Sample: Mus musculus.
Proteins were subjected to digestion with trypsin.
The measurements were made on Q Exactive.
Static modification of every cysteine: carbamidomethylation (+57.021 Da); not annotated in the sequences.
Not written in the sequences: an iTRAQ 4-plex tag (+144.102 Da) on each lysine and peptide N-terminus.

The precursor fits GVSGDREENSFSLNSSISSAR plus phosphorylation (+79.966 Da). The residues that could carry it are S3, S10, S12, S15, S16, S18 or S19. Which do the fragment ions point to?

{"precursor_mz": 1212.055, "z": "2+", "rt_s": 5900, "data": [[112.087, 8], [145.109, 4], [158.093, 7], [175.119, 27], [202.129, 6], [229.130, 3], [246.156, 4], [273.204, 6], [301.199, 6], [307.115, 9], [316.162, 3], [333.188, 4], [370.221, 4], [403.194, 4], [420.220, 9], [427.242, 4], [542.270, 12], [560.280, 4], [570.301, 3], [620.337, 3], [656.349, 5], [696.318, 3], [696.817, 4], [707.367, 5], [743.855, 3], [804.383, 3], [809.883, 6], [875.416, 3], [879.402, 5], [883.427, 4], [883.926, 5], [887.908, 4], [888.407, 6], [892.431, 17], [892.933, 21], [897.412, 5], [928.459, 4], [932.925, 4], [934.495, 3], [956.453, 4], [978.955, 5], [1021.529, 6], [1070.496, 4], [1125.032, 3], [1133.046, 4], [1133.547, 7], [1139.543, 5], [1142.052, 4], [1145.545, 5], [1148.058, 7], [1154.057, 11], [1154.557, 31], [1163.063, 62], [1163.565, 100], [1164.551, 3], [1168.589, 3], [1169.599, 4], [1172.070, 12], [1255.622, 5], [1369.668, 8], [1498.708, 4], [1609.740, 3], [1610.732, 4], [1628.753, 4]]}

The site that agrees with y16²⁺ at 892.431, y12 at 1255.622 and y13 at 1369.668 is S3 and not S10. The modification must be on S3, not on S12, to fit y16²⁺ at 892.431, y10 at 1021.529 and y13 at 1369.668. Placement on S3 fits y16²⁺ at 892.431, y10 at 1021.529 and y13 at 1369.668; placement on S15 does not. The modification is located at S3, i.e. GVS[+79.9663]GDREENSFSLNSSISSAR.

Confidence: high
Fragment annotation: 175.119 y1; 246.156 y2; 333.188 y3; 420.220 y4; 620.337 y6; 707.367 y7; 934.495 y9; 1021.529 y10; 1168.589 y11; 1255.622 y12; 1369.668 y13; 1498.708 y14; 892.431 y16²⁺; 202.129 b1; 301.199 b2; 158.093 y1-NH3; 229.130 y2-NH3; 316.162 y3-NH3; 403.194 y4-NH3; 804.383 y8-NH3; 1609.740 y15-H2O; 1610.732 y15-NH3; 883.427 y16-H2O²⁺; 883.926 y16-NH3²⁺; 370.221 b3-H3PO4; 427.242 b4-H3PO4; 542.270 b5-H3PO4; 956.453 b8-H3PO4; 1070.496 b9-H3PO4; 696.318 b12-H3PO4²⁺; 809.883 b14-H3PO4²⁺; 273.204 a2; 1163.063 precursor-H3PO4²⁺; 112.087 immonium R-NH3; 145.109 intact tag; 696.817 b12-H3PO4²⁺+i; 892.933 y16²⁺+i; 1163.565 precursor-H3PO4²⁺+i; 1169.599 y11+i